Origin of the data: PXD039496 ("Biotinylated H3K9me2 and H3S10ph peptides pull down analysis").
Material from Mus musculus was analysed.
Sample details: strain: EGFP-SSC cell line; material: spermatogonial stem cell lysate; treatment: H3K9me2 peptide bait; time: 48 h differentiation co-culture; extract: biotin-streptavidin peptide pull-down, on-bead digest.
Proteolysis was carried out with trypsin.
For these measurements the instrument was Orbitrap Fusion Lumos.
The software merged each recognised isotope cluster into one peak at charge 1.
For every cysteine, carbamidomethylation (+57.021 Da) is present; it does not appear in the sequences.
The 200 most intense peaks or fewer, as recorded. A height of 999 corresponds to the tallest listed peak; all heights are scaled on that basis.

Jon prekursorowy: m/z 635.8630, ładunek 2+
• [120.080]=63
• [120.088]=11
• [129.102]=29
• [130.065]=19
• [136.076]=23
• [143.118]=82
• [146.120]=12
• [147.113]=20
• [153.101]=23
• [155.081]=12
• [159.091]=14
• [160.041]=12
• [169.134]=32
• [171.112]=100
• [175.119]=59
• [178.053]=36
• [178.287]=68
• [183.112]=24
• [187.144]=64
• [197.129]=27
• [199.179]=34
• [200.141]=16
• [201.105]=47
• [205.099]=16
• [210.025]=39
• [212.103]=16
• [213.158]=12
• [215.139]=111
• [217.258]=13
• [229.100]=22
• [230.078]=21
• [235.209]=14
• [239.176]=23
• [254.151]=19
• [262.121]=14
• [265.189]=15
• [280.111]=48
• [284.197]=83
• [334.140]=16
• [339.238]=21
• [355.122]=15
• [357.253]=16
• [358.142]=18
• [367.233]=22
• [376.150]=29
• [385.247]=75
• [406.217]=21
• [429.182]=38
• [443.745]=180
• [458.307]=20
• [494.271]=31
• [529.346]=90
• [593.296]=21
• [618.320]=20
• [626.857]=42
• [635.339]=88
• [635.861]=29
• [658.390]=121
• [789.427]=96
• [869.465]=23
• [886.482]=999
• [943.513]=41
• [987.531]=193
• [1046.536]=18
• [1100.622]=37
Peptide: GLLTPMEAVIAR
Confidence in the match: 99%
Could also be: none found
Molecular formula: C56H99N15O16S; Precursor error: -0.0 ppm; Intensity explained: 73%; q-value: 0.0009; Source protein: URB2 ribosome biogenesis 2 homolog (S. cerevisiae) (Urb2, E9Q7L1); Location: 273-284; Order not fixed by the main ion series: G1-L2, V9-A11
Assignments: 175.119 [y1]; 458.307 [y4]; 529.346 [y5]; 658.390 [y6]; 789.427 [y7]; 886.482 [y8]; 443.745 [y8^2]; 987.531 [y9]; 494.271 [y9^2]; 1100.622 [y10]; 171.112 [b2]; 284.197 [b3]; 385.247 [b4]; 153.101 [b2-18]; 367.233 [b4-18]; 143.118 [a2]; 626.857 [prec-18^2]; 635.861 [prec^2]; 187.144 [LT-28 internal]; 197.129 [LT-18 internal]; 201.105 [PM-28 internal]; 213.158 [VI internal]; 215.139 [LT internal]; 229.100 [PM internal]; 358.142 [PME internal]; 429.182 [PMEA internal]